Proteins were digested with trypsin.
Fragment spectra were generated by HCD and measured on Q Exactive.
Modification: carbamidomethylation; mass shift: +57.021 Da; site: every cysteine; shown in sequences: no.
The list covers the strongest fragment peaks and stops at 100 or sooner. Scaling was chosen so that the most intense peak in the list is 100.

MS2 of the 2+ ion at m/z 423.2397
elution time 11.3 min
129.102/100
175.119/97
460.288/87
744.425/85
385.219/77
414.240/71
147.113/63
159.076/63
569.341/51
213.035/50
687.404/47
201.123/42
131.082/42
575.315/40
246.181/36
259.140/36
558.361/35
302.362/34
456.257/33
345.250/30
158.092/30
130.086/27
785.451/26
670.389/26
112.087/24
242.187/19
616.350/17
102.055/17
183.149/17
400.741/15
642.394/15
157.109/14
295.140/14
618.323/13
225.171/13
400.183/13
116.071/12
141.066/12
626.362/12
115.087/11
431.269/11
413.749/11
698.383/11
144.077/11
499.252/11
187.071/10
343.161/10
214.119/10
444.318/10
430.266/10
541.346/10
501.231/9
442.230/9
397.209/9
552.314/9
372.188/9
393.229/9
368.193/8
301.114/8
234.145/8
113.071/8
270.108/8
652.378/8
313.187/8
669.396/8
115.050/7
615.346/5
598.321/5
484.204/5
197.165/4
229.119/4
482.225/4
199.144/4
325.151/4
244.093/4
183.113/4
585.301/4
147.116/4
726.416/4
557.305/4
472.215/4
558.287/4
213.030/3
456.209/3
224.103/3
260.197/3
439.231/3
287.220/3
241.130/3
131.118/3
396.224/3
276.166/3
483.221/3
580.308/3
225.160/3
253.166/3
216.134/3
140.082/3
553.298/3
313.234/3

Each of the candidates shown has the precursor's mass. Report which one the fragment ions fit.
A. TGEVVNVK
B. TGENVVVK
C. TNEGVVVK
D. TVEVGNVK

B, that is, TGENVVVK. Tally of matched b and y ions: 6 for A, 9 for B, 6 for C and 4 for D.

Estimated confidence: confident
Peak labels: immonium E at 102.06, y1-H2O at 129.10, y1-NH3 at 130.09, a2 at 131.08, b2-H2O at 141.07, y1 at 147.11, b2 at 159.08, y2 at 246.18, b3-H2O at 270.11, int GEN at 301.11, int NVV at 313.19, int ENV-H2O at 325.15, int ENV at 343.16, y3 at 345.25, int GENV at 400.18, int ENVV at 442.23, y4 at 444.32, b5-H2O at 483.22, b5-NH3 at 484.20, b5 at 501.23, y5 at 558.36, y6-H2O at 669.40, y6 at 687.40, y7-H2O at 726.42, y7 at 744.43